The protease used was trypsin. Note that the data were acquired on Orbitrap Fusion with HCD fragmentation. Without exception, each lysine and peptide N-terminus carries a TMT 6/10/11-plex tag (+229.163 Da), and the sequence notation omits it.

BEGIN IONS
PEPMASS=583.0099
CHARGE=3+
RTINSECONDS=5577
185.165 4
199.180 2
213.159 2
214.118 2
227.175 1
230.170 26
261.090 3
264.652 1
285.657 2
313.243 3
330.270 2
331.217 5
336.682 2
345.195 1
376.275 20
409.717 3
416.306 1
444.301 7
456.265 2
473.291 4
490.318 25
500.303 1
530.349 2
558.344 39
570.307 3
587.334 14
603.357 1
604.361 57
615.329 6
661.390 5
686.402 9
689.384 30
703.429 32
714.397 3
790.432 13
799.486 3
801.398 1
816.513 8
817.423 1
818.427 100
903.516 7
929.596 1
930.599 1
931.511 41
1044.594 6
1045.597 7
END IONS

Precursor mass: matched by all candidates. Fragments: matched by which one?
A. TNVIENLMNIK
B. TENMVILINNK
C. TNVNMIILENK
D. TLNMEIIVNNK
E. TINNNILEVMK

D; TLNMEIIVNNK.

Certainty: very strong, 99%
Ion assignments: 376.275 -> y1 | 490.318 -> y2 | 604.361 -> y3 | 703.429 -> y4 | 816.513 -> y5 | 929.596 -> y6 | 331.217 -> b1 | 444.301 -> b2 | 558.344 -> b3 | 689.384 -> b4 | 818.427 -> b5 | 931.511 -> b6 | 1044.594 -> b7 | 473.291 -> y2-NH3 | 587.334 -> y3-NH3 | 686.402 -> y4-NH3 | 799.486 -> y5-NH3 | 801.398 -> b5-NH3 | 416.306 -> a2 | 530.349 -> a3 | 661.390 -> a4 | 790.432 -> a5 | 903.516 -> a6 | 185.165 -> internal-IV-CO | 199.180 -> internal-II-CO | 213.159 -> internal-IV | 214.118 -> internal-VN | 227.175 -> internal-II | 261.090 -> internal-ME | 230.170 -> whole tag | 930.599 -> y6 iso1 | 1045.597 -> b7 iso1